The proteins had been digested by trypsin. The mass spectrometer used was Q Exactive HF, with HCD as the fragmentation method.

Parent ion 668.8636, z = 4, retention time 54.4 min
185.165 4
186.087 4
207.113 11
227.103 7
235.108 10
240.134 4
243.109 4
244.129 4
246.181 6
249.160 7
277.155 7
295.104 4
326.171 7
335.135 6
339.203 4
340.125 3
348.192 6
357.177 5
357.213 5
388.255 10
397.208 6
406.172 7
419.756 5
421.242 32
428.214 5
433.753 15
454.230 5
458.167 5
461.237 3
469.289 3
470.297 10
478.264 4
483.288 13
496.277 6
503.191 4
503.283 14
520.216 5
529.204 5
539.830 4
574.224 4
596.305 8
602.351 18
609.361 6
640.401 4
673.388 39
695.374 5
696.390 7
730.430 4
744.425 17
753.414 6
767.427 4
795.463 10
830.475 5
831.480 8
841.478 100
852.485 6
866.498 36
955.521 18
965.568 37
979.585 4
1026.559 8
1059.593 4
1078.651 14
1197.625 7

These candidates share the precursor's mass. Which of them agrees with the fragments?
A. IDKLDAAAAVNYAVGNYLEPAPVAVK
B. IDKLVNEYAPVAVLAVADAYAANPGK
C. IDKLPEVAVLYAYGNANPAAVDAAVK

Best fit: C
Matched fragment ions of the b and y series: 3 for A, 2 for B and 22 for C.

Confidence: 0.99
Fragment annotation: 186.087 is int NA; 207.113 is int YA-CO; 227.103 is int PE; 235.108 is int YA; 240.134 is int PAA; 243.109 is int GNA; 244.129 is int DK; 246.181 is y2; 249.160 is int LY-CO; 277.155 is int LY; 326.171 is int PEV; 335.135 is int YGN; 339.203 is b3-H2O; 348.192 is int LYA; 357.177 is int AAVD; 357.213 is b3; 388.255 is y4; 397.208 is int PEVA; 406.172 is int AYGN; 421.242 is y9^2; 433.753 is b8^2; 454.230 is int PAAVD; 470.297 is b4; 478.264 is y10^2; 483.288 is b9^2; 496.277 is int PEVAV; 503.283 is y5; 539.830 is b10^2; 602.351 is y6; 609.361 is int PEVAVL; 673.388 is y7; 696.390 is b6; 744.425 is y8; 795.463 is b7; 841.478 is y9; 866.498 is b8; 955.521 is y10; 965.568 is b9; 1026.559 is y11; 1078.651 is b10; 1197.625 is y13